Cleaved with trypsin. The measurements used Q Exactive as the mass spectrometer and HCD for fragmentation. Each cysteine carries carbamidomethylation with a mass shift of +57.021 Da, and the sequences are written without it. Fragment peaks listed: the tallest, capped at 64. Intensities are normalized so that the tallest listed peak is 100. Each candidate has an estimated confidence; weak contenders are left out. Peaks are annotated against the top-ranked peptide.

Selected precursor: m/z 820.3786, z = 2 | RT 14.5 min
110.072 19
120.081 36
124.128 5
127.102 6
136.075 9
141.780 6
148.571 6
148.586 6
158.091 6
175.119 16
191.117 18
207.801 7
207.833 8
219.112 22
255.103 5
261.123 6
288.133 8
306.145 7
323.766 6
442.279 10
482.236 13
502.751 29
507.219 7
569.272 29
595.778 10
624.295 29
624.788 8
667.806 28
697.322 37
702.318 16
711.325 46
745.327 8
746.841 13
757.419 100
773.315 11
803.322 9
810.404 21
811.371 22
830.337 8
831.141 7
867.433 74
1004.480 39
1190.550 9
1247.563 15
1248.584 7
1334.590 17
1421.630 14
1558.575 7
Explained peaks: 867.433 is y8; 711.325 is y14++; 1004.480 is y9; 697.322 is y6; 120.081 is F immonium; 502.751 is y9++; 624.295 is y12++; 569.272 is y5; 667.806 is y13++; 811.371 is parent-H2O++; 219.112 is b2; 810.404 is y7; 110.072 is H immonium; 191.117 is a2; 1334.590 is y13; 175.119 is y1; 702.318 is y14-H2O++; 1247.563 is y12; 1421.630 is y14; 746.841 is y15++; 482.236 is y4; 773.315 is b8; 595.778 is y11++; 136.075 is Y immonium; 1190.550 is y11; 830.337 is b9; 745.327 is a8; 288.133 is b3-H2O; 507.219 is b6; 306.145 is b3; 158.091 is y1-NH3
Call: FASSGGEHGIQSGSYR, probability 0.99
Mods: none
Precursor error: +2.4 ppm
Share of listed intensity explained: 75%
Bonds covered: 13 of 15
Neutral mass: 1638.743 Da
Stretches of unproven order: G13-Y15